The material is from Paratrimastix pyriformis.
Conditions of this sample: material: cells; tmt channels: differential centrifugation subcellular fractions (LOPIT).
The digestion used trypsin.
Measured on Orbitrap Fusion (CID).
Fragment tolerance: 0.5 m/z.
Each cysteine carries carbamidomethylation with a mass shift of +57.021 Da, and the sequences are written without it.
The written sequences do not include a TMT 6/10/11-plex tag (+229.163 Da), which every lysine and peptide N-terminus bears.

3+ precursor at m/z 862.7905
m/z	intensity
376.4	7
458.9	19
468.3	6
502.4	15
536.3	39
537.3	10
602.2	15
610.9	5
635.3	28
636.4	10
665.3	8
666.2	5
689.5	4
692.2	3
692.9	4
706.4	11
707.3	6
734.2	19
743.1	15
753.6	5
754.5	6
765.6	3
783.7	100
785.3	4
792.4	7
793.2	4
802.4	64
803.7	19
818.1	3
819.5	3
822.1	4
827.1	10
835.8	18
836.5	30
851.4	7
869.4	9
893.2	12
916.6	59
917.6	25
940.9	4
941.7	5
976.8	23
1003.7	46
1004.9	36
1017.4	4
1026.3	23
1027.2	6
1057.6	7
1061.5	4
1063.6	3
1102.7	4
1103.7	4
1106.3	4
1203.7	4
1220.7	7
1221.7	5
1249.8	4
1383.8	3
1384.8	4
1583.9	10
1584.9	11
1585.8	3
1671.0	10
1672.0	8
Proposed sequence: SEQDIPGTYYTVSPLAVCK [99%]
Modifications: only the fixed ones
Chemical formula: C110[13C]8H186N24[15N]2O36S
Calculated monoisotopic mass: 2585.3453 Da
Precursor mass error: +1.7 ppm
Share of listed intensity explained: 81%
Bond coverage: 12 of 18
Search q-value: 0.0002
Source protein: Phosphatidylserine decarboxylase (PAPYR_10208, A0ABQ8U6L2)
Precursor neutral mass: 2585.350 Da
Residues the ladder does not order: S1-I5, P6-T8
Assigned peaks:
376.4 → y1+
536.3 → y2+
635.3 → y3+
706.4 → y4+
819.5 → y5+
916.6 → y6+
458.9 → y6++
1003.7 → y7+
502.4 → y7++
1102.7 → y8+
1203.7 → y9+
765.6 → y11++
893.2 → y14++
802.4 → b5+
1057.6 → b8+
1220.7 → b9+
610.9 → b9++
1383.8 → b10+
743.1 → b11++
1583.9 → b12+
792.4 → b12++
976.8 → b16++
1026.3 → b17++
1106.3 → b18++
785.3 → b5-NH3+
734.2 → b11-H2O++
783.7 → b12-H2O++
827.1 → b13-H2O++
602.2 → y9++ or b9-H2O++
835.8 → b13++ or y13-H2O++
1671.0 → b13+ or y13-NH3+
537.3 → y2+ iso1
636.4 → y3+ iso1
707.3 → y4+ iso1
917.6 → y6+ iso1
1004.9 → y7+ iso1
1221.7 → b9+ iso1
1584.9 → b12+ iso1